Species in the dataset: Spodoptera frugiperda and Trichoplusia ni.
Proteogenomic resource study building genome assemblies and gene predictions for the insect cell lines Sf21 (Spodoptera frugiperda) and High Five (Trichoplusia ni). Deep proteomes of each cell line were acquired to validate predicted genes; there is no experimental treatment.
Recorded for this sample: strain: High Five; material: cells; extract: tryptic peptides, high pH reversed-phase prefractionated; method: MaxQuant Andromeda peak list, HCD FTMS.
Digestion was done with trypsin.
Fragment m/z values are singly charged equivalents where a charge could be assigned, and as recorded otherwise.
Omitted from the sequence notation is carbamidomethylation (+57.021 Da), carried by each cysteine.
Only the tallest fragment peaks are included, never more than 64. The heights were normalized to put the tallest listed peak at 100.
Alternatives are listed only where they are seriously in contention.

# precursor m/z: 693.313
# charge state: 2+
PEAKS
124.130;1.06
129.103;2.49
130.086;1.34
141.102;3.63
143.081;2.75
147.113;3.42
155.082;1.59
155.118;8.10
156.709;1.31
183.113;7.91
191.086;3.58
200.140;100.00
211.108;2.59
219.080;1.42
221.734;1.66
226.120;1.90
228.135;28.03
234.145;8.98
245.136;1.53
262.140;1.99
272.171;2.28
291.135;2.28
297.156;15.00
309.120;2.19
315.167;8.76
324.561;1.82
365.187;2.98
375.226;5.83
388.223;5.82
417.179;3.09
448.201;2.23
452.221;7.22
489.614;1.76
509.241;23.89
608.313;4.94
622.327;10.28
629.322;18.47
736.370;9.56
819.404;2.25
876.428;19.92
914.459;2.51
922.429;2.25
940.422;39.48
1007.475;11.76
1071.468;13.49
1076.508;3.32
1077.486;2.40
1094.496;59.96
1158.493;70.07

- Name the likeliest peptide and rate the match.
  NISMGM[Oxidation]NLGSMSK
Confidence: confident

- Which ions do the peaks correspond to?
  * 200.140 = a(2)
* 1158.493 = y(11)
* 1094.496 = y(11)-64
* 940.422 = y(9)
* 228.135 = b(2)
* 509.241 = y(5)
* 876.428 = y(9)-64
* 297.156 = b(3)-18
* 1071.468 = y(10)
* 1007.475 = y(10)-64
* 622.327 = y(6)
* 736.370 = y(7)
* 234.145 = y(2)
* 315.167 = b(3)
* 452.221 = y(4)
* 191.086 = int SM-28
* 147.113 = y(1)
* 365.187 = y(3)
* 211.108 = b(2)-17
* 129.103 = y(1)-18
* 819.404 = y(8)-64
* 219.080 = int SM
* 130.086 = y(1)-17

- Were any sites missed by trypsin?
  It has none.

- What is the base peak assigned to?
  The ion at m/z 200.140 is a(2), corresponding to the first 2 residues (NI), charge 1+, minus CO.

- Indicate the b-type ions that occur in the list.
  b2 and b3.